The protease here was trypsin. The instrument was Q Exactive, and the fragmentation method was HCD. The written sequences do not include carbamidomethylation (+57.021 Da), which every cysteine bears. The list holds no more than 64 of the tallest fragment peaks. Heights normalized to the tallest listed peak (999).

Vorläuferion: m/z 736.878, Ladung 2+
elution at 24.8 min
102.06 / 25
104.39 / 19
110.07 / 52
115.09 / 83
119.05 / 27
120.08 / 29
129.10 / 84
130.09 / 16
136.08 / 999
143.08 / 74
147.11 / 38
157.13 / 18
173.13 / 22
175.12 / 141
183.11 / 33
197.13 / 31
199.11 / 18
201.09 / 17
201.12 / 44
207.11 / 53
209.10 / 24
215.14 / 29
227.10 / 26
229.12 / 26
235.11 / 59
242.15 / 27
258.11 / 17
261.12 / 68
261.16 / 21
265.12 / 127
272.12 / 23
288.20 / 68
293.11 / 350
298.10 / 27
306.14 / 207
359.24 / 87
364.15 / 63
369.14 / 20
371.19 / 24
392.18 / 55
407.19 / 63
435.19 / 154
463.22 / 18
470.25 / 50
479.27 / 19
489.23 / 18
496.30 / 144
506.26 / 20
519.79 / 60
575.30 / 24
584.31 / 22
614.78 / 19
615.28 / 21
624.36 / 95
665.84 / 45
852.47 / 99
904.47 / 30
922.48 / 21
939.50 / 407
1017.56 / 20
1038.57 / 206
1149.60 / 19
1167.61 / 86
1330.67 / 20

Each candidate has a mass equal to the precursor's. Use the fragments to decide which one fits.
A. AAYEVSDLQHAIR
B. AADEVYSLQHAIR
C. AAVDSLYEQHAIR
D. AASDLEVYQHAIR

Option A.

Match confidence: 99%
Fragment annotation: y1 175.12; y2 288.20; y3 359.24; y4 496.30; y5 624.36; y7 852.47; y8 939.50; y8^2+ 470.25; y9 1038.57; y9^2+ 519.79; y10 1167.61; y10^2+ 584.31; y11 1330.67; y11^2+ 665.84; b2 143.08; b3 306.14; b4 435.19; y4-17 479.27; y8-17 922.48; y10-18 1149.60; y10-18^2+ 575.30; a2 115.09; a4 407.19; internal EV-28 201.12; internal AY-28 207.11; internal HA 209.10; internal EV 229.12; internal AY 235.11; internal LQ 242.15; internal YE-28 265.12; internal YE 293.11; internal AYE 364.15; internal YEV 392.18; internal AYEV 463.22; E immonium 102.06; H immonium 110.07; Y immonium 136.08